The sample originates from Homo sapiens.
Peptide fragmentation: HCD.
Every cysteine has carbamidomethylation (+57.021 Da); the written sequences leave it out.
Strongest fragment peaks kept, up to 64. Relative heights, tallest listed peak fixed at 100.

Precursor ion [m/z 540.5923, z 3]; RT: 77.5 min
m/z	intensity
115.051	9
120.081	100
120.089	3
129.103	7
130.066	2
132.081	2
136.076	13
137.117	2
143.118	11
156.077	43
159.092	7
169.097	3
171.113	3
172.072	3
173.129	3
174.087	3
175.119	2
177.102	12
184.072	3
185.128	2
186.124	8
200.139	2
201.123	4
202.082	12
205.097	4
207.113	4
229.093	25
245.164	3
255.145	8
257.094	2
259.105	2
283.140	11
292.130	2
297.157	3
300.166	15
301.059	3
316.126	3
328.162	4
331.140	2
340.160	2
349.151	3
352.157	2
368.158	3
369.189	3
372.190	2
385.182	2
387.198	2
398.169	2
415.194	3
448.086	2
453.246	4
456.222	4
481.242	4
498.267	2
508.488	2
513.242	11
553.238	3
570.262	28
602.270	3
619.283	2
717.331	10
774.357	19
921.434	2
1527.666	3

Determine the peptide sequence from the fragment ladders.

Precursor at m/z 540.5923 and 3+, hence neutral mass 1618.755 Da.

y ions, from the C-terminus, starting at water plus a proton (19.018):
y1 156.077: +137.059 = H
y2 255.145: +99.068 = V
y3 369.189: +114.044 = N
y4 456.222: +87.033 = S
y5 513.242: +57.020 = G
y6 570.262: +57.020 = G
y7 717.331: +147.069 = F
y8 774.357: +57.026 = G
y9 921.434: +147.077 = F
Intact peptide (MH+) less the final y ion: 698.33 = a gap of unknown composition

With a proton (1.007) as the starting point, the b ladder from the N-terminus reads:
b 115.051: +114.044 = possibly N, or G + G
b 229.093: +114.042 = N
b 328.162: +99.069 = V
b 385.182: +57.020 = G
b 498.267: +113.085 = L/I

Between the cleavages of b 498.267 and y 921.434, by the precursor mass: 201.07 = a gap that fits N + S (order open)

Reading, N- to C-terminus: (114.044 Da)NVGL(201.07 Da)FGFGGSNVH (unresolved stretches are given as masses). L = Leu or Ile.

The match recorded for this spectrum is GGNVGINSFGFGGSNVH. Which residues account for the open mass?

GG accounts for the 114.044 gap (calc. 114.043).
NS accounts for the 201.07 gap (calc. 201.075).
Total: 1618.749 Da calculated, 1618.755 Da from the precursor.

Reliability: 99%
Marked peaks:
b2: 115.05
immonium F: 120.08
int(GI-CO): 143.12
y1: 156.08
int(GI): 171.11
int(GN): 172.07
int(NS-CO): 174.09
int(FG-CO): 177.10
int(NS-H2O): 184.07
int(NS): 202.08
int(FG): 205.10
b3: 229.09
y2: 255.15
int(GSN): 259.11
int(SFG): 292.13
a4: 300.17
int(GGSN): 316.13
b4: 328.16
int(NSF-H2O): 331.14
int(NSF): 349.15
y3-NH3: 352.16
b5-NH3: 368.16
y3: 369.19
int(GINS): 372.19
b5: 385.18
y4: 456.22
b6-NH3: 481.24
b6: 498.27
y5: 513.24
y6-NH3: 553.24
y6: 570.26
y7: 717.33
y8: 774.36
y9: 921.43